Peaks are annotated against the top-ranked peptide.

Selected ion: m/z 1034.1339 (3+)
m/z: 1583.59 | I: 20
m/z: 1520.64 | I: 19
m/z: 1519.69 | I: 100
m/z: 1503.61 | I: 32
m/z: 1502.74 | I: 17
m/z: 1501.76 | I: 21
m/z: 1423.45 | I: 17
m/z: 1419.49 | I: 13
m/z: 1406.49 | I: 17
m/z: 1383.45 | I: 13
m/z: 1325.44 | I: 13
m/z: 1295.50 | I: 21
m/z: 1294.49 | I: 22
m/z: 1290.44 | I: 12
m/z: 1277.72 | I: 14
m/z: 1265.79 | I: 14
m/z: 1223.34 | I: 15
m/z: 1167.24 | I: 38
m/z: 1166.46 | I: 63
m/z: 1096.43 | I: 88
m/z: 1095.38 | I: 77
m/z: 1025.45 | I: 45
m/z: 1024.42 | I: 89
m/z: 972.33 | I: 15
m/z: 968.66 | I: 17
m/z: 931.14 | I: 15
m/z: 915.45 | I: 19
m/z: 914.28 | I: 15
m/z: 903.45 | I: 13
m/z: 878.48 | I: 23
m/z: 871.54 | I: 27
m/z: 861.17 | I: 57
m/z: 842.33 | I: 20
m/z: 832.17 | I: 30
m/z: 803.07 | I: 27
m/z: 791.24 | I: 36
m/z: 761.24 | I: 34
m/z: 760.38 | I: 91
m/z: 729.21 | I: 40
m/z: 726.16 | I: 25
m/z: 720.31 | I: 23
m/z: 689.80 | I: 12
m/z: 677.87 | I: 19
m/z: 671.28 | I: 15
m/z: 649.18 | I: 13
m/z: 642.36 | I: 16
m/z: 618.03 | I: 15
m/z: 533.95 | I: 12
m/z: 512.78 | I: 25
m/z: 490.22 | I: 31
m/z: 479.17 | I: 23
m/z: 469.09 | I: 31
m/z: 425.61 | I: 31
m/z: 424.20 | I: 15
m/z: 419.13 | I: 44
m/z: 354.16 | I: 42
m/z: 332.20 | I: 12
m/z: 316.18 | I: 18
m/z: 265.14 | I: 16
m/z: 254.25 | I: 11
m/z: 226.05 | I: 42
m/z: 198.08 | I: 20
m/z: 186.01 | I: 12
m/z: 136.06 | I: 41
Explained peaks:
332.20  y(3)
419.13  y(4)
490.22  y(5)
861.17  y(8)
1024.42  y(9)
512.78  y(9) 2+
1095.38  y(10)
1166.46  y(11)
1294.49  y(12)
1519.69  y(14)
760.38  y(14) 2+
842.33  y(15) 2+
316.18  b(4)
1290.44  b(14)
791.24  b(16) 2+
469.09  b(6)-NH3
914.28  b(10)-NH3
136.06  imm Y
1025.45  y(9) isotope
1295.50  y(12) isotope
1520.64  y(14) isotope
Possible peptides:
- GGNSGISETQSSGQQYPQQAAYDQQASGQK (almost certain)
Modifications: none
Calculated mass: 3099.3766 Da
Precursor error: +1.1 ppm
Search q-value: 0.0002
Precursor neutral mass: 3099.380 Da
Order not fixed by the main ion series: G1-S4, G5-Q14, P17-Q18, D23-Q25, G28-K30

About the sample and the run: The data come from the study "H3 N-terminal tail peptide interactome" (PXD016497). Sample source (organism): Xenopus laevis. Recorded for this sample: material: egg extract; extract: biotinylated H3.3 N-terminal tail peptide pull-down, streptavidin beads. Digest: trypsin. The measurements used Orbitrap Fusion as the mass spectrometer and HCD for fragmentation. Fragment tolerance: 0.5 m/z.